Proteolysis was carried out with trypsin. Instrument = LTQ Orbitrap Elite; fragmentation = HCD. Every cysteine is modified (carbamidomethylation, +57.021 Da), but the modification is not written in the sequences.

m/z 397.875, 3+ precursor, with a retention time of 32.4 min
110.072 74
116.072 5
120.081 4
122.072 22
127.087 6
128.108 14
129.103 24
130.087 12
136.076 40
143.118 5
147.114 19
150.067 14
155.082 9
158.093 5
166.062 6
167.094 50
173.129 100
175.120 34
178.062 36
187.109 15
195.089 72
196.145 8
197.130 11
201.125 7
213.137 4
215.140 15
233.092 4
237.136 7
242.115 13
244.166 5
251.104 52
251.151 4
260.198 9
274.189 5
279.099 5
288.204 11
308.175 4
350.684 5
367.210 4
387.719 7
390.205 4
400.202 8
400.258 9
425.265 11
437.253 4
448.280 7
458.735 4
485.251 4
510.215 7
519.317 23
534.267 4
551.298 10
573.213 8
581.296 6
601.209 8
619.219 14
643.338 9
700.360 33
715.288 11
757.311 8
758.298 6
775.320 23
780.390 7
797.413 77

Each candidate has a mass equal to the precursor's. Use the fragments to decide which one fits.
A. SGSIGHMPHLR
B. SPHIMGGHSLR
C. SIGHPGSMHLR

The answer is C.

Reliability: 0.99
Peak labels: 173.129 is a2, 797.413 is y7, 110.072 is immonium H, 175.120 is y1, 700.360 is y6, 242.115 is PGS internal, 288.204 is y2, 425.265 is y3, 643.338 is y5, 201.125 is b2, 780.390 is y7-NH3, 510.215 is PGSMH internal, 158.093 is y1-NH3, 350.684 is y6^2, 390.205 is y7-H2O^2, 458.735 is y8-H2O^2, 213.137 is y3^2, 308.175 is IGH internal